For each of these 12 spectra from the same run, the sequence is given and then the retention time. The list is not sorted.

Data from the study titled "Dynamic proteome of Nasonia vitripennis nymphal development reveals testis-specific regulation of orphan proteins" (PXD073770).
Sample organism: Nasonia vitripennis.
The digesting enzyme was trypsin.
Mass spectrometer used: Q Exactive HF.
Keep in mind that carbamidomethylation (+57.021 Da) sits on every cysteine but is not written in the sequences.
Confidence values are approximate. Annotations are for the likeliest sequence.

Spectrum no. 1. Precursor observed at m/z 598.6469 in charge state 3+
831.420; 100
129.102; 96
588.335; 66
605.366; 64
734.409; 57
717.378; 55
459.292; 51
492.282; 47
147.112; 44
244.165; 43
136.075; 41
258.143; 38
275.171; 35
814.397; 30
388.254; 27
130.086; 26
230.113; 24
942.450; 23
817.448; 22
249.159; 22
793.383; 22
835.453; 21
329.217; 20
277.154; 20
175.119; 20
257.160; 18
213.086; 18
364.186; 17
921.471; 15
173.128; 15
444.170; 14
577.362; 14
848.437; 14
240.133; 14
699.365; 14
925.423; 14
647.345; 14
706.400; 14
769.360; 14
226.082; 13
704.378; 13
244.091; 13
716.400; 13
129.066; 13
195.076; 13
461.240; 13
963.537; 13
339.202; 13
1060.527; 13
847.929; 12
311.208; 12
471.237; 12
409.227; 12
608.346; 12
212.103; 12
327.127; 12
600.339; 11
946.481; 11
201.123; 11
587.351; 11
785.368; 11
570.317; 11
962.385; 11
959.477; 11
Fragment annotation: 147.112 is y1+ +K; 275.171 is y2+ +Q; 388.254 is y3+ +L; 459.292 is y4+ +A; 588.335 is y5+ +E; 717.378 is y6+ +E; 831.420 is y7+ +N; 959.477 is y8+ +Q; 1060.527 is y9+ +T; 329.217 is b3+ +KSI; 492.282 is b4+ +Y; 605.366 is b5+ +L; 734.409 is b6+ +E; 835.453 is b7+ +T; 129.102 is y1-H2O+; 130.086 is y1-NH3+; 257.160 is y2-H2O+; 258.143 is y2-NH3+; 699.365 is y6-H2O+; 814.397 is y7-NH3+; 942.450 is y8-NH3+; 471.237 is y8-H2O++; 311.208 is b3-H2O+; 587.351 is b5-H2O+; 716.400 is b6-H2O+; 817.448 is b7-H2O+; 409.227 is b7-H2O++; 946.481 is b8-NH3+; 173.128 is int SI-CO; 201.123 is int SI; 212.103 is int TQ-H2O; 226.082 is int NE-H2O; 230.113 is int TQ; 244.091 is int NE; 249.159 is int IY-CO; 277.154 is int IY; 364.186 is int SIY; 444.170 is int NEEA; 136.075 is imm(Y)
Putative peptide: KSIYLETQNEEALQK (confident, 99%)
Recorded at 36.6 min

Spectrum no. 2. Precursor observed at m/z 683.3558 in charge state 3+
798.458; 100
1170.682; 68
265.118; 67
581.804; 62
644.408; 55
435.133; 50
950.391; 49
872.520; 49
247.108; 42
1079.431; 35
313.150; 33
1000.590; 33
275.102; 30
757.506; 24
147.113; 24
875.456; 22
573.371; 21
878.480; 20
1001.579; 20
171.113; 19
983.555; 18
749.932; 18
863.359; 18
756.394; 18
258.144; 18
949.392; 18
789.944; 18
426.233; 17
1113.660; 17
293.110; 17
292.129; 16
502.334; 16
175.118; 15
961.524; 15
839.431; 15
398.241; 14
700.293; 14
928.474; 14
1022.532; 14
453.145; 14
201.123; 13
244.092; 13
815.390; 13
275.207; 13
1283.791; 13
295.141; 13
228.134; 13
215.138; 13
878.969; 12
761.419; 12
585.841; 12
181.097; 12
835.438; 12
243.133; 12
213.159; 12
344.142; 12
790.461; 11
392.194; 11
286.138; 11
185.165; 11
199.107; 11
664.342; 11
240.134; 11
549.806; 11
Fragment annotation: 147.113 is y1+ +K; 275.207 is y2+ +K; 502.334 is y4+ +NL; 573.371 is y5+ +A; 644.408 is y6+ +A; 872.520 is y8+ +DI; 1113.660 is y10+ +LQ; 1170.682 is y11+ +G; 585.841 is y11++; 749.932 is y14++ +TNL; 798.458 is y15++ +P; 878.480 is y16++ +C; 293.110 is b2+ +EY; 453.145 is b3+ +C; 983.555 is y9-NH3+; 789.944 is y15-NH3++; 275.102 is b2-H2O+; 435.133 is b3-H2O+; 265.118 is a2+; 171.113 is int LG; 181.097 is int PT-H2O; 199.107 is int PT; 228.134 is int NL; 244.092 is int QD; 295.141 is int PTN-H2O; 313.150 is int PTN; 398.241 is int NLGL; 426.233 is int PTNL
Putative peptide: EYCPTNLGLQDIAANLKK (confident, 99%)
Recorded at 70.0 min

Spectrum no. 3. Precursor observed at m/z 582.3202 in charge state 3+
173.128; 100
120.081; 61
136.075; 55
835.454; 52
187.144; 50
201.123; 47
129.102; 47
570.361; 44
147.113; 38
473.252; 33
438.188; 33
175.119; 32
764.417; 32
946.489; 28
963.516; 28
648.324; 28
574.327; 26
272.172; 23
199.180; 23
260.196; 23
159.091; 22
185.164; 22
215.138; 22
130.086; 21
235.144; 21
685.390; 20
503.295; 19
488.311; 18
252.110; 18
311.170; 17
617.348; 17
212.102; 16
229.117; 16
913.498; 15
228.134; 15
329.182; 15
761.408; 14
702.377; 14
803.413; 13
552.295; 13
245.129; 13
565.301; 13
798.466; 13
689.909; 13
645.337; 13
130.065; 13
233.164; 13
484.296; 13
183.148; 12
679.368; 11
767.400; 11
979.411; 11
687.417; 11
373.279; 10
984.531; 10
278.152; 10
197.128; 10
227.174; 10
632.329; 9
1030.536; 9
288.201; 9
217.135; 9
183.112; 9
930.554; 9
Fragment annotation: 147.113 is y1+ +K; 260.196 is y2+ +L; 570.361 is y5+ +PNV; 685.390 is y6+ +D; 798.466 is y7+ +I; 913.498 is y8+ +D; 984.531 is y9+ +A; 252.110 is b2+ +NH; 438.188 is b3+ +W; 648.324 is b5+ +PL; 761.408 is b6+ +L; 129.102 is y1-H2O+; 130.086 is y1-NH3+; 311.170 is int PNV; 159.091 is imm(W)
Putative peptide: NHWPLLADIDPNVLK (confident, 99%)
Recorded at 81.1 min

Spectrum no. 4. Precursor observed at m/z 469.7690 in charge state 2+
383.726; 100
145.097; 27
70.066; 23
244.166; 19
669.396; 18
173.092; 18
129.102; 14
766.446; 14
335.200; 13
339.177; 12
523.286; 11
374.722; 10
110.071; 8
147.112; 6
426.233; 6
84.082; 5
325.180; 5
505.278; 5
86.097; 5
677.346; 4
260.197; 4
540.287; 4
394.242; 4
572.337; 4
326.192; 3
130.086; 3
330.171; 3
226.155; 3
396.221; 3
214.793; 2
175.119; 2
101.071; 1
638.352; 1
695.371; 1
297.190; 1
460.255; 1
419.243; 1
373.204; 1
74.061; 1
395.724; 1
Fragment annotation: 147.112 is y1+ +K; 244.166 is y2+ +P; 373.204 is y3+ +E; 572.337 is y5+ +AK; 669.396 is y6+ +P; 335.200 is y6++; 766.446 is y7+ +P; 383.726 is y7++; 419.243 is y8++ +A; 173.092 is b2+ +TA; 695.371 is b7+; 129.102 is y1-H2O+; 130.086 is y1-NH3+; 226.155 is y2-H2O+; 326.192 is y6-H2O++; 374.722 is y7-H2O++; 74.061 is a1+; 145.097 is a2+; 297.190 is int PAK; 394.242 is int PPAK; 426.233 is int PAKE; 523.286 is int PPAKE; 70.066 is imm(P); 84.082 is imm(K-NH3)
Putative peptide: TAPPAKEPK (confident, 99%)
Recorded at 7.0 min

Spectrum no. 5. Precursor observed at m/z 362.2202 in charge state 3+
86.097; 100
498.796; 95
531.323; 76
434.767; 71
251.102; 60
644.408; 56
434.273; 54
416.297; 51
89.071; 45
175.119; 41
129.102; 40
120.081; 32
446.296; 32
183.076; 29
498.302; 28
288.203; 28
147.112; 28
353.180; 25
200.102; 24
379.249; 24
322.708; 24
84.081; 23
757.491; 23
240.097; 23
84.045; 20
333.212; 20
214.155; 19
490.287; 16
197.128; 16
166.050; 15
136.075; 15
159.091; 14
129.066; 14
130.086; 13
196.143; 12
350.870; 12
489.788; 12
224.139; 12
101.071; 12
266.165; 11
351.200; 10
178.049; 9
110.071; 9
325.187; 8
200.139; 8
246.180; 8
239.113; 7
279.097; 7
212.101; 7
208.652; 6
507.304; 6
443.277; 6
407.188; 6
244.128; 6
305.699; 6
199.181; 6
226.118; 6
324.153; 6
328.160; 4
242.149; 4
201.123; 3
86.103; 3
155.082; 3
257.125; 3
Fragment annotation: 175.119 is y1+ +R; 288.203 is y2+ +L; 416.297 is y3+ +K; 208.652 is y3++; 531.323 is y4+ +D; 266.165 is y4++; 644.408 is y5+ +L; 322.708 is y5++; 757.491 is y6+ +L; 379.249 is y6++; 443.277 is y7++ +Q; 507.304 is y8++ +Q; 200.102 is b2+ +AQ; 328.160 is b3+ +Q; 200.139 is y3-NH3++; 434.273 is y7-H2O++; 434.767 is y7-NH3++; 498.302 is y8-H2O++; 498.796 is y8-NH3++; 183.076 is b2-NH3+; 214.155 is int QL-CO; 242.149 is int QL; 244.128 is int DK; 257.125 is int QQ; 84.045 is imm(Q-NH3); 84.081 is imm(K-NH3); 86.097 is imm(L/I); 101.071 is imm(Q)
Putative peptide: AQQLLDKLR (confident, 99%)
Recorded at 36.1 min

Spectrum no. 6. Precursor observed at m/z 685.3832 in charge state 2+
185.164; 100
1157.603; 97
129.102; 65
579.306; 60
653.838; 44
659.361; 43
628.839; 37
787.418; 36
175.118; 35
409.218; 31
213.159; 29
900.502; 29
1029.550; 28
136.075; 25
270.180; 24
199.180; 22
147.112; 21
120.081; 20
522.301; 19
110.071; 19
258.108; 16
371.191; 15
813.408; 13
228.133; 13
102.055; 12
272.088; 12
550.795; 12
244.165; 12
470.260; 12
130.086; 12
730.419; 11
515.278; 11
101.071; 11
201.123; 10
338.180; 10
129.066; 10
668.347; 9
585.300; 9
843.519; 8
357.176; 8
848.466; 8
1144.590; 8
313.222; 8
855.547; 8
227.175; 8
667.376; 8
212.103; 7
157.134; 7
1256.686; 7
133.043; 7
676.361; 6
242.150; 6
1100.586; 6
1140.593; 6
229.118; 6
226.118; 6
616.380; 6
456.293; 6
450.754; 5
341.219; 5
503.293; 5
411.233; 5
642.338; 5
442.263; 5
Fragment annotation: 175.118 is y1+ +R; 338.180 is y2+ +Y; 409.218 is y3+ +A; 522.301 is y4+ +I; 659.361 is y5+ +H; 787.418 is y6+ +Q; 900.502 is y7+ +L; 450.754 is y7++; 1029.550 is y8+ +E; 515.278 is y8++; 1100.586 is y9+ +A; 550.795 is y9++; 1157.603 is y10+ +G; 579.306 is y10++; 1256.686 is y11+ +V; 628.839 is y11++; 213.159 is b2+ +IV; 270.180 is b3+ +G; 341.219 is b4+ +A; 470.260 is b5+ +E; 848.466 is b8+ +LQH; 642.338 is y5-NH3+; 185.164 is a2+; 313.222 is a4+; 442.263 is a5+; 129.066 is int GA; 228.133 is int VGA; 242.150 is int LQ; 258.108 is int GAE; 357.176 is int VGAE; 371.191 is int ELQ; 101.071 is imm(Q); 102.055 is imm(E); 110.071 is imm(H); 136.075 is imm(Y)
Putative peptide: IVGAELQHIAYR (confident, 99%)
Recorded at 46.0 min

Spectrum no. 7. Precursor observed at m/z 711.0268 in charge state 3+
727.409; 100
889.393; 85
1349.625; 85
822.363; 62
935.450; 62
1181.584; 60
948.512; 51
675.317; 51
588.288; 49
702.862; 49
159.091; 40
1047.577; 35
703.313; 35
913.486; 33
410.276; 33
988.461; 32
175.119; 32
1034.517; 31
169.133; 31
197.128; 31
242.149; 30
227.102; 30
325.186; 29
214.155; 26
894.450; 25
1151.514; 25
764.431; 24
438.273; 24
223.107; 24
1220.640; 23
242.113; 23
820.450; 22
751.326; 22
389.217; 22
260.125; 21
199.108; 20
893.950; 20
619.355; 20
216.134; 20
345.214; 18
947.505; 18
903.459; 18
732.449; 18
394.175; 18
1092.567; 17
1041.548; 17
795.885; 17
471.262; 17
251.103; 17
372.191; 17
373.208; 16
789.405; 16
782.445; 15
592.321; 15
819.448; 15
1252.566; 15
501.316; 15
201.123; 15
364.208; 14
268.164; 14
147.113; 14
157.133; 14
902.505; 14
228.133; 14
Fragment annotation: 175.119 is y1+ +R; 588.288 is y4+ +HFE; 703.313 is y5+ +D; 889.393 is y6+ +W; 988.461 is y7+ +V; 1151.514 is y8+ +Y; 1252.566 is y9+ +T; 1349.625 is y10+ +P; 675.317 is y10++; 795.885 is y13++ +AGL; 893.950 is y15++ +PV; 782.445 is b8+; 764.431 is b8-H2O+; 228.133 is int VAG; 268.164 is int PVA; 325.186 is int PVAG; 438.273 is int PVAGL; 159.091 is imm(W); 894.450 is y15++ iso1
Putative peptide: ESKPVAGLPTYVWDHFER (confident, 99%)
Apparently also in the isolation window: QLFVIAEEVCSK [z=2] - 147.113 is y1+; 242.149 is b2+; 389.217 is b3+; 394.175 is y3+; 751.326 is y6+; 822.363 is y7+; 935.450 is y8+; 1034.517 is y9+; 1181.584 is y10+
Recorded at 69.9 min

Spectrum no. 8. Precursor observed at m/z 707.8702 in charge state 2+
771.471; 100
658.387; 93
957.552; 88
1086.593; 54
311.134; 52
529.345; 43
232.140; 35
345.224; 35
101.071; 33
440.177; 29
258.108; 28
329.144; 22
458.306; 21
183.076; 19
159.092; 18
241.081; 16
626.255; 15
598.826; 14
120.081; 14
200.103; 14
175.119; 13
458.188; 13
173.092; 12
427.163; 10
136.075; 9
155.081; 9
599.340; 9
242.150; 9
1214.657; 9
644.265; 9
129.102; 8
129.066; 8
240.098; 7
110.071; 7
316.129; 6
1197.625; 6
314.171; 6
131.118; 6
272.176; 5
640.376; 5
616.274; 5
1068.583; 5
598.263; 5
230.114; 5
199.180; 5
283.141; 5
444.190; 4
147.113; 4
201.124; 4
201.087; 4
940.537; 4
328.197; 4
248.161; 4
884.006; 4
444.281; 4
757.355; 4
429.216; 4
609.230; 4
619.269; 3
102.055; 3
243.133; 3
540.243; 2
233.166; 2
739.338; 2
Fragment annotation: 175.119 is y1+ +R; 232.140 is y2+ +G; 345.224 is y3+ +I; 458.306 is y4+ +I; 529.345 is y5+ +A; 658.387 is y6+ +E; 771.471 is y7+ +I; 957.552 is y8+ +W; 1086.593 is y9+ +E; 1214.657 is y10+ +Q; 201.087 is b2+ +EA; 329.144 is b3+ +Q; 458.188 is b4+ +E; 644.265 is b5+ +W; 757.355 is b6+ +I; 328.197 is y3-NH3+; 640.376 is y6-H2O+; 1068.583 is y9-H2O+; 1197.625 is y10-NH3+; 598.826 is y10-H2O++; 183.076 is b2-H2O+; 311.134 is b3-H2O+; 440.177 is b4-H2O+; 626.255 is b5-H2O+; 739.338 is b6-H2O+; 102.055 is a1+; 173.092 is a2+; 616.274 is a5+; 200.103 is int AQ; 230.114 is int QE-CO; 240.098 is int QE-H2O; 243.133 is int IE; 258.108 is int QE; 314.171 is int IEA; 316.129 is int EW; 429.216 is int EWI; 444.190 is int QEW; 101.071 is imm(Q); 159.092 is imm(W)
Putative peptide: EAQEWIEAIIGR (confident, 99%)
Recorded at 84.3 min

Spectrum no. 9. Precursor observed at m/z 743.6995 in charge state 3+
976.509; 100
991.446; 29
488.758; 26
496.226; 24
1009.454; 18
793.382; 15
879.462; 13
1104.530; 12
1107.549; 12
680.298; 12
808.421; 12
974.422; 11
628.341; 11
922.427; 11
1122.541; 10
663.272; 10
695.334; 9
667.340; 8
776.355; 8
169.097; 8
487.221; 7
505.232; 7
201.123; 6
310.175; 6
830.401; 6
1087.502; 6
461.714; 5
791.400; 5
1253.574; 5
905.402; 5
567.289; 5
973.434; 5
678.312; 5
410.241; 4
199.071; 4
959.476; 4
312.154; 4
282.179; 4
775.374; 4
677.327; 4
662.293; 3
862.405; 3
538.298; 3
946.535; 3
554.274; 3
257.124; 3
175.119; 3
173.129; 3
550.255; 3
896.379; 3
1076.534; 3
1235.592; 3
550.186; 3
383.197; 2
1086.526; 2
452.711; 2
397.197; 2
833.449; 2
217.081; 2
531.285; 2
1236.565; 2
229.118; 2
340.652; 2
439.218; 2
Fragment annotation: 310.175 is y2+ +YK; 439.218 is y3+ +E; 695.334 is y5+ +QQ; 808.421 is y6+ +I; 879.462 is y7+ +A; 976.509 is y8+ +P; 488.758 is y8++; 1107.549 is y9+ +M; 554.274 is y9++; 680.298 is b6+; 340.652 is b6++; 793.382 is b7+ +I; 397.197 is b7++; 922.427 is b8+ +E; 461.714 is b8++; 1009.454 is b9+ +S; 505.232 is b9++; 1122.541 is b10+ +L; 1253.574 is b11+ +M; 550.255 is y4-NH3+; 677.327 is y5-H2O+; 678.312 is y5-NH3+; 791.400 is y6-NH3+; 959.476 is y8-NH3+; 550.186 is b5-NH3+; 662.293 is b6-H2O+; 663.272 is b6-NH3+; 775.374 is b7-H2O+; 776.355 is b7-NH3+; 905.402 is b8-NH3+; 452.711 is b8-H2O++; 991.446 is b9-H2O+; 496.226 is b9-H2O++; 1104.530 is b10-H2O+; 1236.565 is b11-NH3+; 169.097 is int PA; 173.129 is int SL-CO; 199.071 is int ES-H2O; 201.123 is int SL; 217.081 is int ES; 229.118 is int DL; 257.124 is int QQ; 282.179 is int PAI; 410.241 is int PAIQ; 538.298 is int PAIQQ; 667.340 is int PAIQQE
Putative peptide: QADHDLIESLMPAIQQEYK (confident, 99%)
Recorded at 81.2 min

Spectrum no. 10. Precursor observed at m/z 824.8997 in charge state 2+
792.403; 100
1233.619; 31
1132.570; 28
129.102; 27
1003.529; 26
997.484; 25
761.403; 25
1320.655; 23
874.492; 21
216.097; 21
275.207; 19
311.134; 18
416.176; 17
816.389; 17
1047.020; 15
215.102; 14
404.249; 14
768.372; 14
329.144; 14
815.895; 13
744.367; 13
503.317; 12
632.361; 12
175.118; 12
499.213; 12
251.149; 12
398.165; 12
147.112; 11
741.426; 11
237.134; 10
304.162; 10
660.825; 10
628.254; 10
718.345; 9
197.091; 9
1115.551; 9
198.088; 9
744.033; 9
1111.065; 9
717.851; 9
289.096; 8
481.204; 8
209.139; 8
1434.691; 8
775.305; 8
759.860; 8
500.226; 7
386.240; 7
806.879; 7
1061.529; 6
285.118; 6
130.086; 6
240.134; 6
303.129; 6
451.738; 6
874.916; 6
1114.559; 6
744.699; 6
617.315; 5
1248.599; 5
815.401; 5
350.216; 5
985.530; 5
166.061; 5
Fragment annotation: 147.112 is y1+ +K; 275.207 is y2+ +K; 404.249 is y3+ +E; 503.317 is y4+ +V; 632.361 is y5+ +E; 761.403 is y6+ +E; 874.492 is y7+ +I; 1003.529 is y8+ +E; 1132.570 is y9+ +E; 1233.619 is y10+ +T; 617.315 is y10++; 1320.655 is y11+ +S; 660.825 is y11++; 1434.691 is y12+ +N; 717.851 is y12++; 768.372 is y13++ +T; 215.102 is b2+ +[Acetyl]-AT; 329.144 is b3+ +N; 416.176 is b4+ +S; 775.305 is b7+ +TEE; 129.102 is y1-H2O+; 130.086 is y1-NH3+; 386.240 is y3-H2O+; 1114.559 is y9-H2O+; 1115.551 is y9-NH3+; 759.860 is y13-NH3++; 197.091 is b2-H2O+; 311.134 is b3-H2O+; 398.165 is b4-H2O+; 499.213 is b5-H2O+; 628.254 is b6-H2O+; 815.895 is prec-H2O++; 816.389 is prec-NH3++; 198.088 is int TN-H2O; 216.097 is int TN; 285.118 is int TNS-H2O; 303.129 is int TNS
Putative peptide: [Acetyl]-ATNSTEEIEEVEKK (confident, 99%)
Recorded at 45.3 min

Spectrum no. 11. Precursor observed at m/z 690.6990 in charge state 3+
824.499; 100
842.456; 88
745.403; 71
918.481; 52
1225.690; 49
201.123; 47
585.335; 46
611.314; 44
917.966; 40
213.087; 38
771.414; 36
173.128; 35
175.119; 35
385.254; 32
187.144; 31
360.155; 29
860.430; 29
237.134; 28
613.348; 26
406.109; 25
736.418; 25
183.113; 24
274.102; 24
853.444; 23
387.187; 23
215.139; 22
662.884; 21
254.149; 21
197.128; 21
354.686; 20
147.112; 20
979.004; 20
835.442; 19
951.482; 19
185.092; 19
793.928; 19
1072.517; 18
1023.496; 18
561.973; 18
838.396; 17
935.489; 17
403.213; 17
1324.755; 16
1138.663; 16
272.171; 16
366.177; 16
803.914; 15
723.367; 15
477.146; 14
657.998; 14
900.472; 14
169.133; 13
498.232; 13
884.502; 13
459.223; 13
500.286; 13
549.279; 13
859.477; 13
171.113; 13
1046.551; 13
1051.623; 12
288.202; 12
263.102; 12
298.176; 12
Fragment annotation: 175.119 is y1+ +R; 272.171 is y2+ +P; 385.254 is y3+ +L; 500.286 is y4+ +D; 824.499 is y7+ +PVK; 1051.623 is y9+ +NI; 1138.663 is y10+ +S; 1225.690 is y11+ +S; 613.348 is y11++; 1324.755 is y12+ +V; 662.884 is y12++; 736.418 is y13++ +F; 793.928 is y14++ +D; 842.456 is y15++ +P; 935.489 is y17++ +AD; 979.004 is y18++ +S; 201.123 is b2+ +IS; 387.187 is b4+ +AD; 183.113 is b2-H2O+; 254.149 is b3-H2O+; 173.128 is a2+; 169.133 is int PV-CO; 185.092 is int DP-CO; 197.128 is int PV; 213.087 is int DP; 263.102 is int DF; 274.102 is int SAD; 360.155 is int PDF; 459.223 is int PDFV
Putative peptide: ISADPDFVSSNIPVKDLPR (confident, 99%)
Recorded at 67.9 min

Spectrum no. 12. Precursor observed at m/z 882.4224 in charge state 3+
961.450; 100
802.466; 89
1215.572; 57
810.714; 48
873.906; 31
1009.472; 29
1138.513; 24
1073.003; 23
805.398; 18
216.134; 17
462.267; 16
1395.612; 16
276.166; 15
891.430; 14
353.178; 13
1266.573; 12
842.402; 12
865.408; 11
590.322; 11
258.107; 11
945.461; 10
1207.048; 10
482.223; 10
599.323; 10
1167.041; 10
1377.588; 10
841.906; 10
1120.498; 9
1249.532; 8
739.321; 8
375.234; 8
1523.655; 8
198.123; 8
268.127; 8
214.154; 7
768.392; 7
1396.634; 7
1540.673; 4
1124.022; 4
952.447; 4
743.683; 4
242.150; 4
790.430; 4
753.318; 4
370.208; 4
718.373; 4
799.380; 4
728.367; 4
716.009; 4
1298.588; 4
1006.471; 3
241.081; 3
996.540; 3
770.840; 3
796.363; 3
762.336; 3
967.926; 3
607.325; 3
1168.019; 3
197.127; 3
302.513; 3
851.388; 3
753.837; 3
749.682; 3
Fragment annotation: 375.234 is y3+ +SLR; 462.267 is y4+ +S; 599.323 is y5+ +H; 728.367 is y6+ +E; 891.430 is y7+ +Y; 1006.471 is y8+ +D; 1120.498 is y9+ +N; 1249.532 is y10+ +E; 1377.588 is y11+ +Q; 1540.673 is y12+ +Y; 770.840 is y12++; 967.926 is y15++ +KEH; 1073.003 is y17++ +PI; 1167.041 is y19++ +ST; 1215.572 is y20++ +P; 810.714 is y20+++; 216.134 is b2+ +SK; 1523.655 is y12-NH3+; 762.336 is y12-NH3++; 1207.048 is y20-NH3++; 198.123 is b2-H2O+
Putative peptide: SKPSTPIKEHYQENDYEHSSLR (confident, 99%)
Apparently also in the isolation window: QLQEQEGM[Oxidation]SQQSVTR [z=2] - 242.150 is b2+; 276.166 is y2+; 370.208 is b3+; 590.322 is y5+; 952.447 is y8+; 1009.472 is y9+; 1138.513 is y10+; 1266.573 is y11+; 1395.612 is y12+
Recorded at 22.9 min